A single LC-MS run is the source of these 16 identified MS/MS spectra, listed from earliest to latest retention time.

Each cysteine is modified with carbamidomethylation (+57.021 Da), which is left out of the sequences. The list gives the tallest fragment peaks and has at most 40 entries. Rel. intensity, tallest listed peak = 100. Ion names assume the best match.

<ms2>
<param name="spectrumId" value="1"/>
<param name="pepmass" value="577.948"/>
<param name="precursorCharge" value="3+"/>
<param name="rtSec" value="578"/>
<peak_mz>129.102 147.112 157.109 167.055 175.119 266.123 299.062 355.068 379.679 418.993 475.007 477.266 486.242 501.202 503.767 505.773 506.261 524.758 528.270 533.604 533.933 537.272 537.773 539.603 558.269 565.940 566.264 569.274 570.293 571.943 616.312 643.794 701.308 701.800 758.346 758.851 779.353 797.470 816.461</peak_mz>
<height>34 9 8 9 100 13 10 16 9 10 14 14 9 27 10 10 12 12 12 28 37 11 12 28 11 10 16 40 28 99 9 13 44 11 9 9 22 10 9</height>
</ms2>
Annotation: y1 +R 175.119, y10^2 616.312, y14^3 539.603, b5 501.202, b7 +TR 758.346, b7^2 379.679, b12^2 643.794, b13^2 +D 701.308, b14^2 +R 779.353, y1-H2O 157.109, precursor-H2O^3 571.943
Best hit: DGGRDTRPGPYNDRR (strong, 90%)
PTMs: none | Theoretical neutral mass: 1730.8197 Da | Measured neutral mass: 1730.822 Da

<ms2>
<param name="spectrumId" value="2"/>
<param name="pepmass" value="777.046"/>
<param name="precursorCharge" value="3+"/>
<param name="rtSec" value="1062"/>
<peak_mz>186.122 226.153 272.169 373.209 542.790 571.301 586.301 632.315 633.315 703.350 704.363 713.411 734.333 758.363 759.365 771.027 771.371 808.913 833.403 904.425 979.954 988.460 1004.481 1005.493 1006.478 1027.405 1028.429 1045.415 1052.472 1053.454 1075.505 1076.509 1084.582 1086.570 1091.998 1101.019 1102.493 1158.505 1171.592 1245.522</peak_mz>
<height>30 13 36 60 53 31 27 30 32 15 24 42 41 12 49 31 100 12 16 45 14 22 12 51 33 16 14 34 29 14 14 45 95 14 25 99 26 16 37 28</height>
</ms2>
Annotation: y3 +PEK 373.209, y5 +PT 571.301, y9 1084.582, y9^2 542.790, y10 +S 1171.592, y10^2 586.301, y18^2 1052.472, y19^2 +P 1101.019, b2 +KP 226.153, b9 1045.415, b10 +L 1158.505, b11 +S 1245.522, b19^2 1091.998, b9-H2O 1027.405, precursor-H2O^3 771.027, precursor-NH3^3 771.371
Best hit: KPEDEDTETLSPCKKPTPEK (strong, 90%)
PTMs: only the fixed ones | Theoretical neutral mass: 2328.1155 Da | Measured neutral mass: 2328.116 Da

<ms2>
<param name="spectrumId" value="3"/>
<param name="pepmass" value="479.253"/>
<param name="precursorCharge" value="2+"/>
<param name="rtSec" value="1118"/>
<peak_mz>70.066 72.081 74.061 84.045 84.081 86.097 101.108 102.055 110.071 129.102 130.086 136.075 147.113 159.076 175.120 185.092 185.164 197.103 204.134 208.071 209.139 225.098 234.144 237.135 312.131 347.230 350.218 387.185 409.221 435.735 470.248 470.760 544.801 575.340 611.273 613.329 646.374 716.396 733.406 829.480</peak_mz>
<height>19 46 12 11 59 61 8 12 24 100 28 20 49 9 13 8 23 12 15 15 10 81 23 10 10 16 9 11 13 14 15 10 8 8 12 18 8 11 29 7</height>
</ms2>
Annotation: y1 +K 147.113, y2 +S 234.144, y3 +I 347.230, y5 +LD 575.340, y6 +A 646.374, y7 +S 733.406, y8^2 +H 435.735, b2 +SH 225.098, b3 +S 312.131, b6 +ALD 611.273, y1-H2O 129.102, y1-NH3 130.086, a2 197.103, precursor-H2O^2 470.248, internal-SA 159.076, internal-SALD 387.185, internal-HSAL 409.221, immonium K-NH3 84.081, immonium L/I 86.097, immonium K 101.108, immonium H 110.071
Best hit: SHSALDISK (very strong, 99%)
PTMs: none | Theoretical neutral mass: 956.4927 Da | Measured neutral mass: 956.491 Da

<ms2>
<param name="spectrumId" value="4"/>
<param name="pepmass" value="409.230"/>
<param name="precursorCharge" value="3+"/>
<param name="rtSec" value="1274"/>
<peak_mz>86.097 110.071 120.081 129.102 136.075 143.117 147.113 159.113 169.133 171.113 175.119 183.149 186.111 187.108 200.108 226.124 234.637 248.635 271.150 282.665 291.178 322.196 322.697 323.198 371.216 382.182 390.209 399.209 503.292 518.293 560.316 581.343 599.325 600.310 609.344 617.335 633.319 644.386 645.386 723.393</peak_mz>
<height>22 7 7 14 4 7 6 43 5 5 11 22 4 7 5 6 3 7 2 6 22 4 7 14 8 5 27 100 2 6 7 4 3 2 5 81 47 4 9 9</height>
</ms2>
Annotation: y1 +R 175.119, y4 +GSA 390.209, y5 +L 503.292, y6 +G 560.316, y7 +G 617.335, b3 +RGG 271.150, b4 +Q 399.209, b4^2 200.108, b5^2 +P 248.635, b6 +I 609.344, b8 +GG 723.393, y7-H2O 599.325, y7-NH3 600.310, b4-NH3 382.182, a4 371.216, internal-IG-CO 143.117, internal-IG 171.113, immonium L/I 86.097
Best hit: RGGQPIGGLGSAR (very strong, 99%)
PTMs: none | Theoretical neutral mass: 1224.6687 Da | Measured neutral mass: 1224.668 Da

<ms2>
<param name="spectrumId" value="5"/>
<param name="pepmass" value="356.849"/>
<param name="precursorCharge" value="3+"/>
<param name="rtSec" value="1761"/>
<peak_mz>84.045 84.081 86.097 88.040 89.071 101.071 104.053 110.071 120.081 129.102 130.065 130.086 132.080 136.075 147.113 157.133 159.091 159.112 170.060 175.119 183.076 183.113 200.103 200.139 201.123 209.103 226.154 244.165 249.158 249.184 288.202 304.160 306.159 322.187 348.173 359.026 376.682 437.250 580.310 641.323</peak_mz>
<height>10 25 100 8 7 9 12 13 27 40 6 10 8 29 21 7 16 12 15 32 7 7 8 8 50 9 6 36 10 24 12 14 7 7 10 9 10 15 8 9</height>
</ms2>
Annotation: y1 +K 147.113, y3^2 +HD 200.103, y5 +EI 641.323, y1-H2O 129.102, y1-NH3 130.086, y6-NH3^2 376.682, a1 88.040, a2 201.123, immonium E-H2O 84.045, immonium K-NH3 84.081, immonium L/I 86.097, immonium Q 101.071, immonium H 110.071
Best hit: DLAQEIHDK (strong, 90%)
PTMs: none | Theoretical neutral mass: 1067.5247 Da | Measured neutral mass: 1067.525 Da

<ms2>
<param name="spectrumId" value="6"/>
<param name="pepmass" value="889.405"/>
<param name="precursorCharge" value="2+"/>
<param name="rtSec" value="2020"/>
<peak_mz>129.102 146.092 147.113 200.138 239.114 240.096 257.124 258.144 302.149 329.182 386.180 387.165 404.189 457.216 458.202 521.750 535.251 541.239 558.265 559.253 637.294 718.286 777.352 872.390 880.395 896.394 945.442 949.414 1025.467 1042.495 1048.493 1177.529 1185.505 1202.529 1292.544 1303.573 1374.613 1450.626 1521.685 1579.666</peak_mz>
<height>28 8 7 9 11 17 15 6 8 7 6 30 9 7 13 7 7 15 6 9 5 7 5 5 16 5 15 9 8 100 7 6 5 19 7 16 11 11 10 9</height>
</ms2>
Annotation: y1 +K 147.113, y6 777.352, y8 +PA 945.442, y9 +P 1042.495, y9^2 521.750, y10 +C 1202.529, y11 +T 1303.573, y12 +A 1374.613, y13 +F 1521.685, b2 +QQ 257.124, b3 +F 404.189, y1-H2O 129.102, y2-NH3 258.144, y9-NH3 1025.467, y10-NH3 1185.505, b2-H2O 239.114, b2-NH3 240.096, b3-H2O 386.180, b3-NH3 387.165, b4-H2O 457.216, b4-NH3 458.202, b5-H2O 558.265, b5-NH3 559.253, b6-H2O 718.286, precursor-H2O^2 880.395, internal-PPANEQ 637.294
Best hit: QQFATCPPANEQMQK (very strong, 99%)
PTMs: only the fixed ones | Theoretical neutral mass: 1776.7923 Da | Measured neutral mass: 1776.795 Da

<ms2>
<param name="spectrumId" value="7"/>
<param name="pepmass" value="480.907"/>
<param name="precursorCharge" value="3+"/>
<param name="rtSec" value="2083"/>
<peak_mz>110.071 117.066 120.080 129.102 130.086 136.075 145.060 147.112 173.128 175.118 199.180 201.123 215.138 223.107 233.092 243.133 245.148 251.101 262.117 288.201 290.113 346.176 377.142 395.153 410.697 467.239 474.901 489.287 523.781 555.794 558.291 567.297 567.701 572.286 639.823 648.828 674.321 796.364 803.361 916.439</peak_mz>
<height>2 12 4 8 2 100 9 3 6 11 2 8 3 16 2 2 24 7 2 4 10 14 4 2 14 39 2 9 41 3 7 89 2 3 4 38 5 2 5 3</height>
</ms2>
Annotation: y1 +R 175.118, y4 +GTR 489.287, y4^2 245.148, y6^2 +SD 346.176, y7^2 +E 410.697, y8^2 +L 467.239, y9^2 +L 523.781, y10^2 +S 567.297, y11^2 +Y 648.828, b2 +GS 145.060, b4 +YS 395.153, y6-NH3 674.321, y7-NH3 803.361, y8-NH3 916.439, y10-H2O^2 558.291, y11-H2O^2 639.823, b3-H2O 290.113, b4-H2O 377.142, a2 117.066, precursor-H2O^3 474.901, internal-SL-CO 173.128, internal-SL 201.123, internal-LE-CO 215.138, internal-SY-CO 223.107, internal-SY-H2O 233.092, internal-LE 243.133, internal-SY 251.101, immonium Y 136.075
Best hit: GSYSLLESDGTRR (very strong, 99%)
PTMs: none | Theoretical neutral mass: 1439.7005 Da | Measured neutral mass: 1439.699 Da

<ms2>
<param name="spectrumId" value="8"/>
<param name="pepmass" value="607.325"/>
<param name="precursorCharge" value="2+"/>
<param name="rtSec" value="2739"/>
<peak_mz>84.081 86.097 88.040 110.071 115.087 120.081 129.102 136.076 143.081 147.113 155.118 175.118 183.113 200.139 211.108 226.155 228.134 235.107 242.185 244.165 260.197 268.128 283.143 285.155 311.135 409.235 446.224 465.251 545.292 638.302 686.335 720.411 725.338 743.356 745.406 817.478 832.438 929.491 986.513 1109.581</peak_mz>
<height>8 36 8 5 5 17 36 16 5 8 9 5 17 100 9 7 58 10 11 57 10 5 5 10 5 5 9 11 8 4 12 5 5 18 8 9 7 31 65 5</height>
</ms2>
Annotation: y1 +K 147.113, y2 +P 244.165, y4 +SD 446.224, y5 +V 545.292, y7 +SL 745.406, y8 +S 832.438, y9 +P 929.491, y9^2 465.251, y10 +G 986.513, b2 +NL 228.134, b3 +G 285.155, y1-H2O 129.102, y2-H2O 226.155, b2-NH3 211.108, b3-NH3 268.128, a2 200.139, immonium K-NH3 84.081, immonium L/I 86.097, immonium D 88.040
Best hit: NLGPSSLVSDPK (very strong, 99%)
PTMs: none | Theoretical neutral mass: 1212.6350 Da | Measured neutral mass: 1212.635 Da

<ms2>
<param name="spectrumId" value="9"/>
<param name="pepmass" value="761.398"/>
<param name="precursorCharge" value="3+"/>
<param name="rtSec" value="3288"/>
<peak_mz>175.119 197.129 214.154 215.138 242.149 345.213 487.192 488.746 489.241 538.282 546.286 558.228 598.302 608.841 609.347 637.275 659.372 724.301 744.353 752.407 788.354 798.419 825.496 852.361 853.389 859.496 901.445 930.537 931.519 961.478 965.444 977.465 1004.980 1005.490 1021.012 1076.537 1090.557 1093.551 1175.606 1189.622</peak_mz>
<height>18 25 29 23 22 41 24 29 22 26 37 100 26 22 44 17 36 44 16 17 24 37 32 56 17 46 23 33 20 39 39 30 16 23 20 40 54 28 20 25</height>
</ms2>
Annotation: y3 +PTK 345.213, y5 +SN 546.286, y6 +I 659.372, y8 +VT 859.496, y9 +A 930.537, y10 +C 1090.557, y11 +V 1189.622, y19^2 1021.012, b2 +QI 242.149, b10 1093.551, b9-NH3 977.465, b9-H2O^2 488.746, b9-NH3^2 489.241, b10-NH3 1076.537, b10-H2O^2 538.282, b11-NH3 1175.606, a2 214.154, internal-TL-H2O 197.129, internal-TL 215.138
Best hit: QINTLTHGEVVCAVTISNPTK (strong, 90%)
PTMs: only the fixed ones | Theoretical neutral mass: 2281.1736 Da | Measured neutral mass: 2281.172 Da

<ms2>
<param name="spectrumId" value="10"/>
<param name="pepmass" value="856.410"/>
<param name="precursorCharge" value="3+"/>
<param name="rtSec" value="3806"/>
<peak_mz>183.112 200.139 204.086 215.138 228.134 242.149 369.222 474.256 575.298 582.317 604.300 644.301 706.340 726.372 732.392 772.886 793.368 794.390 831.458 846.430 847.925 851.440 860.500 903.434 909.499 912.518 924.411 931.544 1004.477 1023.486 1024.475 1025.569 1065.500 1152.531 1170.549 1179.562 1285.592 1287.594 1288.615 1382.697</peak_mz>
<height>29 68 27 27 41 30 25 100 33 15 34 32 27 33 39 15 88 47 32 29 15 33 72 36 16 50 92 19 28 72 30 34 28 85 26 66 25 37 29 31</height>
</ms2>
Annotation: y4 474.256, y5 +T 575.298, y6 +M 706.340, y7 +S 793.368, y8 +M 924.411, y9 +V 1023.486, y10 +E 1152.531, y20^2 1170.549, b2 +QV 228.134, y16-NH3^2 903.434, b11-NH3 1285.592, a2 200.139
Best hit: QVMEEKLNDTNIEVMSMTPETK (strong, 90%)
PTMs: none | Theoretical neutral mass: 2566.1965 Da | Measured neutral mass: 2566.208 Da

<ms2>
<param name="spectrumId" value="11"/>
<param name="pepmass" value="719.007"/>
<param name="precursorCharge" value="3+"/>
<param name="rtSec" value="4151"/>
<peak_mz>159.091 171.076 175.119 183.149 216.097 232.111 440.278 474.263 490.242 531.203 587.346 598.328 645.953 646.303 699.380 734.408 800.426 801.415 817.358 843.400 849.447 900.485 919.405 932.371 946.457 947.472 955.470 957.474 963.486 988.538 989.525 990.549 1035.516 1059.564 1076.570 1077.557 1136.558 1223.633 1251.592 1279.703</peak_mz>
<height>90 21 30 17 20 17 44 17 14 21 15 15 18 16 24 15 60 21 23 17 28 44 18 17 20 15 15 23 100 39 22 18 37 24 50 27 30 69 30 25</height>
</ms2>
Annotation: y5 598.328, y6 +T 699.380, y7 +T 800.426, y8 +Y 963.486, y9 +I 1076.570, y10 +F 1223.633, b3 +SGA 216.097, b9 932.371, y8-NH3 946.457, immonium W 159.091
Best hit: SGAWDDSNVFIYTTSNHIK (strong, 90%)
PTMs: none | Theoretical neutral mass: 2154.0018 Da | Measured neutral mass: 2153.999 Da

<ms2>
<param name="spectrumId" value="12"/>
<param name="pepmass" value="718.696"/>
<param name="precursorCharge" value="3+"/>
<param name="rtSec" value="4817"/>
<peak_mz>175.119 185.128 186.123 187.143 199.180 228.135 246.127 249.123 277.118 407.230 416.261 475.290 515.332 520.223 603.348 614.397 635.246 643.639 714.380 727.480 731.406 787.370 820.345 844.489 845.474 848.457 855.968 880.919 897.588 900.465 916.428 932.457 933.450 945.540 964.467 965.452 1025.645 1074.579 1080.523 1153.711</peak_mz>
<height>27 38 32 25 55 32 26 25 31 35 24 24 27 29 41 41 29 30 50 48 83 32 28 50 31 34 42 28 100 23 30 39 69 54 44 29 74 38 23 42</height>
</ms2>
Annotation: y4 475.290, y5 +Q 603.348, y6 +Q 731.406, y7 +L 844.489, y8 +T 945.540, y9 +E 1074.579, b2 +GK 186.123, b8 933.450, b9 +F 1080.523, y6-NH3 714.380, b8-NH3 916.428, internal-PCYV 520.223, internal-PCYVD 635.246
Best hit: GKPCYVDLFETLQQNTLK (strong, 90%)
PTMs: only the fixed ones | Theoretical neutral mass: 2153.0827 Da | Measured neutral mass: 2153.066 Da
Apparently also in the isolation window: ALVQQGLIVVGLAR [z=2] - y1 175.119, b2 185.128, y4 416.261, y5 515.332, y6 614.397, y7 727.480, y9 897.588, y10 1025.645, y11 1153.711

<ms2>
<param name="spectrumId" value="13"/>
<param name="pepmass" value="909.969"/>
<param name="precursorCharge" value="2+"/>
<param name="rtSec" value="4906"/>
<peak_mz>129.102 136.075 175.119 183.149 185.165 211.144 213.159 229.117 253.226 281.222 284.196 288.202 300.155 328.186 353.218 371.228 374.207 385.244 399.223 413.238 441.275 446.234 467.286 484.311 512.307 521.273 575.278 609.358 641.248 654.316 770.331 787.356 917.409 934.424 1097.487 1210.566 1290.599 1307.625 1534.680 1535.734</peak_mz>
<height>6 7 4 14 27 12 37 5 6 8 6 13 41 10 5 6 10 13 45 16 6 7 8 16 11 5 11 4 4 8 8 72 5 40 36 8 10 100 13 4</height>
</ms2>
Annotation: y4 446.234, y5 +E 575.278, y7 +PD 787.356, y8 +F 934.424, y9 +Y 1097.487, y10 +I 1210.566, y11 +P 1307.625, y11^2 654.316, y13 +DL 1535.734, b2 +VL 213.159, b3 +A 284.196, b4 +D 399.223, b5 +L 512.307, b6 +P 609.358, y1-H2O 129.102, y7-NH3 770.331, y11-NH3 1290.599, a2 185.165, a4 371.228, a5 484.311, internal-LP-CO 183.149, internal-LP 211.144, internal-DL 229.117, internal-LAD 300.155, internal-PIY 374.207, internal-LADL 413.238, internal-PIYF 521.273, internal-PDENGQ 641.248, immonium Y 136.075
Best hit: VLADLPIYFPDENGQK (very strong, 99%)
PTMs: none | Theoretical neutral mass: 1817.9200 Da | Measured neutral mass: 1817.923 Da

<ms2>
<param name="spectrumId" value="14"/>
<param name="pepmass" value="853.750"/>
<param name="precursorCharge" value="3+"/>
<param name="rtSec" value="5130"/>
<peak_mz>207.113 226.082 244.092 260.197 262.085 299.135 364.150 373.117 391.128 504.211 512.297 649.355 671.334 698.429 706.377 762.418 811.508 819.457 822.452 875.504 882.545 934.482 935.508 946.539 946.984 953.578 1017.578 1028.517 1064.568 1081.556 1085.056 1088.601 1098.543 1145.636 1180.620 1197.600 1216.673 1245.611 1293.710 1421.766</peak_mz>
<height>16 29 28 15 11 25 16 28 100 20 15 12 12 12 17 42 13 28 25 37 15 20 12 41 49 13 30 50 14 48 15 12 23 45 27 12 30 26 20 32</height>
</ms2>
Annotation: y4 512.297, y5 +H 649.355, y6 +G 706.377, y7 +L 819.457, y8 +D 934.482, y9 +F 1081.556, y10 +V 1180.620, y11 +L 1293.710, y13 +GA 1421.766, y18^2 946.984, y19^2 +Y 1028.517, y20^2 +L 1085.056, b2 +[Acetyl]-SN 244.092, b3 +M[Oxidation] 391.128, b4 +L 504.211, b2-H2O 226.082, b3-H2O 373.117, internal-NM[Oxidation] 262.085
Best hit: [Acetyl]-SNM[Oxidation]LYGGDEIGALVFDLGHHSLR (very strong, 99%)
PTMs: acetylation on the N-terminus and oxidation on M3 | Theoretical neutral mass: 2558.2224 Da | Measured neutral mass: 2558.228 Da

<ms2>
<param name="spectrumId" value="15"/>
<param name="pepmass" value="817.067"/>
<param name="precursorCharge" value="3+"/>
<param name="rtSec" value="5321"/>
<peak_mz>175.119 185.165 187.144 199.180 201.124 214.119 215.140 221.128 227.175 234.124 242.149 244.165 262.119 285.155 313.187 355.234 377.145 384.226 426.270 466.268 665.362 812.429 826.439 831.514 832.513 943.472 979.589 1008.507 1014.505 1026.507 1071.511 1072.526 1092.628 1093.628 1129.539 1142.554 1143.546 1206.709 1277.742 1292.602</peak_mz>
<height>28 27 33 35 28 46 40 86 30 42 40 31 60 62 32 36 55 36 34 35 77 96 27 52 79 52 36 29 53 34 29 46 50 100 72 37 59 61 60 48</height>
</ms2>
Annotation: y4 466.268, y6 +AQ 665.362, y7 +F 812.429, y8 +M 943.472, y9 +A 1014.505, y10 +D 1129.539, y11 +Y 1292.602, b3 +AAA 214.119, b4 +A 285.155, b5 +V 384.226, b10 826.439, b12-H2O 1026.507, internal-AAV 242.149, internal-AAAV 313.187
Best hit: AAAAVGQSGLMSLYDAMFAQYGVK (strong, 90%)
PTMs: none | Theoretical neutral mass: 2448.1818 Da | Measured neutral mass: 2448.179 Da

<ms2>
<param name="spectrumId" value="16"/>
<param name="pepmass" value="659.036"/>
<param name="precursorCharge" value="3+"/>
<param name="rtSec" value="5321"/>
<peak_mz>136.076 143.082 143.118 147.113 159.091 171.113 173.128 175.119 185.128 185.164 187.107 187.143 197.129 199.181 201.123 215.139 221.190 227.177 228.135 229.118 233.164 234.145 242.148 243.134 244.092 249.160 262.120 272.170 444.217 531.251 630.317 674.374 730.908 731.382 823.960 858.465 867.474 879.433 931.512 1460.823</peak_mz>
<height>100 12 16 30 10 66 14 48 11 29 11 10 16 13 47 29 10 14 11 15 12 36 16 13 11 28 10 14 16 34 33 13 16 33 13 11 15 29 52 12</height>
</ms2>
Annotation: y2 +KS 234.145, y12^2 674.374, y13 +L 1460.823, y13^2 730.908, y15^2 +SV 823.960, y16^2 +S 867.474, y18^2 +GA 931.512, b2 +IG 171.113, b3 +A 242.148, y16-H2O^2 858.465, a2 143.118
Best hit: IGASSVLDDIIKTVDTLKS (strong, 90%)
PTMs: none | Theoretical neutral mass: 1974.0885 Da | Measured neutral mass: 1974.086 Da

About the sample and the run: Sample source (organism): Nasonia vitripennis. Proteins were proteolysed with trypsin. Measured on Q Exactive HF.